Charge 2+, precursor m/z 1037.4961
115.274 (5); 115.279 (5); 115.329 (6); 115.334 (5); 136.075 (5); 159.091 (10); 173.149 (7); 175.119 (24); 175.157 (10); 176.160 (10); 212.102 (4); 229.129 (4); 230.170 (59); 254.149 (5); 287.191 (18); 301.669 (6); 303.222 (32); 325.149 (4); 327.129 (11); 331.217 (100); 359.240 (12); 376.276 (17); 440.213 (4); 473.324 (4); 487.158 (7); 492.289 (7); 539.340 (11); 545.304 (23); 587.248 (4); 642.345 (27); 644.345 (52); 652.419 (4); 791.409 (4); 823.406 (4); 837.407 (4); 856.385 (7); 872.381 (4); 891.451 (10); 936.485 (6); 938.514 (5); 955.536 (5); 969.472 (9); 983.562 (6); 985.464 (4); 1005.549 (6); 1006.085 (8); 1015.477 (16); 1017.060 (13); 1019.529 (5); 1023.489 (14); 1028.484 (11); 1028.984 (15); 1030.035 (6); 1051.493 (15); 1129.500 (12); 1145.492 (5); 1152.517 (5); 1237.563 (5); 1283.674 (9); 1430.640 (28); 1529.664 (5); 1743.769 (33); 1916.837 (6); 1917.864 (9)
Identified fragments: {"y1 +R": 175.12, "y3 +LA": 359.24, "y5 +GE": 545.30, "y7 +YE": 837.41, "y8 +W": 1023.49, "y9 +E": 1152.52, "y11 +FM": 1430.64, "y14 +PTD": 1743.77, "y14++": 872.38, "b1 +(+229.16)-T": 331.22, "b4 +PTD": 644.35, "b5 +F": 791.41, "b7 +ME": 1051.49, "b8 +W": 1237.56, "b10 +YE": 1529.66, "y2-NH3": 229.13, "a1": 303.22, "precursor-H2O++": 1028.48, "precursor-NH3++": 1028.98, "imm Y": 136.08, "imm W": 159.09, "tag ion": 230.17}
Match: (+229.16)-TPTDFMEWYEGELAR 0.99
Elemental formula: C91[13C]4H137N20[15N]O29S | Monoisotopic mass: 2072.9716 Da | Mass error: +2.9 ppm | Share of listed intensity explained: 58% | Backbone bonds with an ion: 9 of 14 | Order taken from the database: P2-D4, Y9-E10, G11-E12, L13-A14

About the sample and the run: The biological material was derived from Oceanidesulfovibrio marinus. Sample details: run type: fraction series; strain: CS1; material: cells. The protease here was trypsin. For these measurements the instrument was Q Exactive Plus and fragmentation was done by HCD.